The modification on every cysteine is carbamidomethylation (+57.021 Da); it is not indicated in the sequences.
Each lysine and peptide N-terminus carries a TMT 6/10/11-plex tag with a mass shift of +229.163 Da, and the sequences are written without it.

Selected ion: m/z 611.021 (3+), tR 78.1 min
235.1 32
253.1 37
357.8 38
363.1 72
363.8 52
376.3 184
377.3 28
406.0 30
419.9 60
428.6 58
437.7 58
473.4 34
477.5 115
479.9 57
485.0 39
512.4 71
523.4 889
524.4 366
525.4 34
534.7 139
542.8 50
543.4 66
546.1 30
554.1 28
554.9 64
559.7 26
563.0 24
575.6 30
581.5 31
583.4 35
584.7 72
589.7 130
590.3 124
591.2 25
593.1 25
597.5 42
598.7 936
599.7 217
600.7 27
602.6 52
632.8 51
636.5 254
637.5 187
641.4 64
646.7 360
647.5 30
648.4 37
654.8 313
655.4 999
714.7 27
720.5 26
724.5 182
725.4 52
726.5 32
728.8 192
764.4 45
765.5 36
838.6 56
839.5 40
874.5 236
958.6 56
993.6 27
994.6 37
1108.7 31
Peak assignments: y1 376.3, y2 523.4, y3 636.5, y4 764.4, y6 993.6, b6 838.6, b6²⁺ 419.9, b7²⁺ 477.5, b8²⁺ 534.7, b9²⁺ 598.7, b10²⁺ 654.8, b11²⁺ 728.8, y8²⁺ or b9-H2O²⁺ 589.7, y1 iso1 377.3, y2 iso1 524.4
Peptide call: SHTVAIDNQIFK
Posterior probability: 0.99
Mods: only the fixed ones; Elemental formula: C77[13C]8H137N19[15N]2O23; Matched intensity: 48%; Bonds covered: 6 of 11; Source protein: Outer kinetochore KNL1 complex subunit KNL1 (KNL1, Q8NG31); Position in protein: 515-526; Taxon: Homo sapiens; Neutral mass: 1830.041 Da; Order not fixed by the main ion series: S1-I6

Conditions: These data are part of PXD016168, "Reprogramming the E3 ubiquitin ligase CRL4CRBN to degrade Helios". The sample was taken from Homo sapiens. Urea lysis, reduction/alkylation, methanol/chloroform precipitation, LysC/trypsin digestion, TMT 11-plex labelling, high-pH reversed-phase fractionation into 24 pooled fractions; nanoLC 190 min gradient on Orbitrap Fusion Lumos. The sample: run type: fraction series; strain: Jurkat; material: cells; health: T-cell acute lymphoblastic leukemia cell line; time: 4 hours; tmt channels: vehicle (DMSO) x3, ALV1 1 µM, ALV2 1 µM; fraction: 17. enzyme=trypsin. MS2 spectra: CID, acquired on Orbitrap Fusion Lumos. Fragment masses are of low resolution, good to about 0.5 m/z.